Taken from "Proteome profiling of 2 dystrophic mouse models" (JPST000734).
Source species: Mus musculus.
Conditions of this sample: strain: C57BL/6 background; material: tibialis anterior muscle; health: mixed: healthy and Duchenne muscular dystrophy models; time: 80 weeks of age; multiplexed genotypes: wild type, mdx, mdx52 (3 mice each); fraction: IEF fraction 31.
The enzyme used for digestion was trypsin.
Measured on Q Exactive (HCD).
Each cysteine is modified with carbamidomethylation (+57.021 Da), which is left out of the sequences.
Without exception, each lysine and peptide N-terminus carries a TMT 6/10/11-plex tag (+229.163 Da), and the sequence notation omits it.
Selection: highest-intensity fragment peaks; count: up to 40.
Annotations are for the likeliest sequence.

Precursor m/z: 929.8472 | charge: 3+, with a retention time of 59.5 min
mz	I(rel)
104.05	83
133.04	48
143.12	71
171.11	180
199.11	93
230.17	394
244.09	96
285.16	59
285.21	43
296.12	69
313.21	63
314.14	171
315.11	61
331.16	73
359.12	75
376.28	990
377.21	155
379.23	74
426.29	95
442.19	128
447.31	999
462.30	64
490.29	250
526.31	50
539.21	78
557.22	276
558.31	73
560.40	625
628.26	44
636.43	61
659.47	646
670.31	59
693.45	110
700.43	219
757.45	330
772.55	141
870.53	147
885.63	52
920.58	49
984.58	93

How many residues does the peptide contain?
Residues: 21.

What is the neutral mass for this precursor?
Result 2786.520 Da; calc: (m/z − 1.00728) × 3.

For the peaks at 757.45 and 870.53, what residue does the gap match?
gap=113.08; residue=leucine or isoleucine (L/I); residue mass=113.08

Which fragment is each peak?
{"376.28": "y1 +K", "447.31": "y2 +A", "560.40": "y3 +L", "659.47": "y4 +V", "772.55": "y5 +I", "885.63": "y6 +L", "377.21": "b1 +M[Oxidation]", "490.29": "b2 +L", "700.43": "b4 +PI", "757.45": "b5 +G", "870.53": "b6 +L", "984.58": "b7 +N", "426.29": "b2-CH4SO", "636.43": "b4-CH4SO", "693.45": "b5-CH4SO", "920.58": "b7-CH4SO", "462.30": "a2", "143.12": "internal IG-CO", "171.11": "internal IG", "199.11": "internal PT", "244.09": "internal DQ", "285.16": "internal GLN", "296.12": "internal PTD-H2O", "314.14": "internal PTD", "359.12": "internal DQD", "442.19": "internal PTDQ", "557.22": "internal PTDQD", "670.31": "internal PTDQDL", "104.05": "imm(M)", "133.04": "imm(C(cam))", "230.17": "whole tag"}

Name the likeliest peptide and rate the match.
M[Oxidation]LPIGLNMCAPTDQDLIVLAK
Match probability: 99%

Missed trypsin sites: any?
The peptide contains none.

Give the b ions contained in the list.
b1, b2, b4, b5, b6 and b7.